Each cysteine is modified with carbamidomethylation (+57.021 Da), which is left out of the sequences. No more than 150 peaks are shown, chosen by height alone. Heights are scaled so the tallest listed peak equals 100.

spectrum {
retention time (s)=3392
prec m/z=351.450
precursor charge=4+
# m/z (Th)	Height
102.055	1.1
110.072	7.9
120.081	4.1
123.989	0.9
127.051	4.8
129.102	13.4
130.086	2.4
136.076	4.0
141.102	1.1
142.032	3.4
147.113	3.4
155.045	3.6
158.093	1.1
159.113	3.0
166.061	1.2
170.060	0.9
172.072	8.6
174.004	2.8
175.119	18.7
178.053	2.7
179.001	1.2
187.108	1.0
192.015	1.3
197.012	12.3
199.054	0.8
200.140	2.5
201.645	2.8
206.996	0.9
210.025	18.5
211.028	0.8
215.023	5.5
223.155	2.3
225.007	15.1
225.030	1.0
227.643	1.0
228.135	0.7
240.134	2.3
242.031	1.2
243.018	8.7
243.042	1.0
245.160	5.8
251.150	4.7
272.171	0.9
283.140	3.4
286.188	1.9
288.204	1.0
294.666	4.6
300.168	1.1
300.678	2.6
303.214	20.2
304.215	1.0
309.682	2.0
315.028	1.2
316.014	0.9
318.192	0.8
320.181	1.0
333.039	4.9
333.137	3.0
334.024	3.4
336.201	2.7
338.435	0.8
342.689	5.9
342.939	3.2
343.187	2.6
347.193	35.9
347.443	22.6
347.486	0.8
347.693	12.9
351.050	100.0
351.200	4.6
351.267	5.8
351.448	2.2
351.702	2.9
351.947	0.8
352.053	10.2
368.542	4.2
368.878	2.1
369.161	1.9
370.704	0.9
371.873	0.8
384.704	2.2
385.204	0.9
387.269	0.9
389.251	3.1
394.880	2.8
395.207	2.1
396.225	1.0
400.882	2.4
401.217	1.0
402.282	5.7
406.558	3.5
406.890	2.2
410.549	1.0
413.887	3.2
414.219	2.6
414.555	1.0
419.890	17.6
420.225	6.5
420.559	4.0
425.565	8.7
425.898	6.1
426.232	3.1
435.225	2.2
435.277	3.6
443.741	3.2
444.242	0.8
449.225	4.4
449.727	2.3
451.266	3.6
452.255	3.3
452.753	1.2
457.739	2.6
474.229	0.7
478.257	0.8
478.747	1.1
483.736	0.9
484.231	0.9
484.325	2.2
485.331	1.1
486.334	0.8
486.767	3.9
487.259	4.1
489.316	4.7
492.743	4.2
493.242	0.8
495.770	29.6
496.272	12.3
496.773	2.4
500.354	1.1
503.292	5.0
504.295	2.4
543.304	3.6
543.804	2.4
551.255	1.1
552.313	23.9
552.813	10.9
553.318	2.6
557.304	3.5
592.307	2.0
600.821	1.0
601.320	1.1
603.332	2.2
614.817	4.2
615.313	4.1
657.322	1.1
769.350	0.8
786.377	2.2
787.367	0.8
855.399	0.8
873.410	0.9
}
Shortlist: {"KGNLSREESVKR": "99%"}
Modifications: none | Elemental formula: C57H103N21O20 | Intensity explained: 45% | Bond coverage: 10 of 11 | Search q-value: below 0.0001 | Observed mass: 1401.771 Da
Peak identities: 102.055 -> imm(E) | 158.093 -> y1-NH3 | 159.113 -> int(SV-CO) | 172.072 -> int(GN) | 175.119 -> y1 | 187.108 -> int(SV) | 200.140 -> int(NL-CO) | 201.645 -> y3^2+ | 228.135 -> int(NL) | 245.160 -> y4^2+ | 272.171 -> a3 | 283.140 -> b3-NH3 | 286.188 -> y2-NH3 | 300.168 -> b3 | 300.678 -> y5-H2O^2+ | 303.214 -> y2 | 304.215 -> y2 isotope | 309.682 -> y5^2+ | 320.181 -> b6-NH3^2+ | 347.193 -> precursor-NH3^4+ | 347.443 -> precursor-NH3^4+ isotope | 347.693 -> precursor-NH3^4+ 2nd isotope | 351.448 -> precursor^4+ | 351.702 -> precursor^4+ isotope | 368.542 -> y9^3+ | 368.878 -> y9^3+ isotope | 384.704 -> b7-NH3^2+ | 385.204 -> b7-NH3^2+ isotope | 396.225 -> b4-NH3 | 402.282 -> y3 | 406.558 -> y10^3+ | 406.890 -> y10^3+ isotope | 425.565 -> y11^3+ | 425.898 -> y11^3+ isotope | 426.232 -> y11^3+ 2nd isotope | 443.741 -> y7-NH3^2+ | 444.242 -> int(ESVK) | 449.225 -> b8-NH3^2+ | 449.727 -> b8-NH3^2+ isotope | 452.255 -> y7^2+ | 452.753 -> y7^2+ isotope | 457.739 -> b8^2+ | 486.767 -> y8-H2O^2+ | 487.259 -> y8-NH3^2+ | 489.316 -> y4 | 492.743 -> b9-NH3^2+ | 493.242 -> b9-NH3^2+ isotope | 495.770 -> y8^2+ | 496.272 -> y8^2+ isotope | 496.773 -> y8^2+ 2nd isotope | 543.304 -> y9-H2O^2+ | 543.804 -> y9-H2O^2+ isotope | 552.313 -> y9^2+ | 552.813 -> y9^2+ isotope | 553.318 -> y9^2+ 2nd isotope | 600.821 -> y10-NH3^2+ | 601.320 -> y10-NH3^2+ isotope

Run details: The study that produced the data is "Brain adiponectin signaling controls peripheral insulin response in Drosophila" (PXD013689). Taxon: Drosophila melanogaster. Sample conditions: material: whole larvae lysate; extract: anti-Myc immunoprecipitation. Digestion was done with trypsin. Instrument: Q Exactive.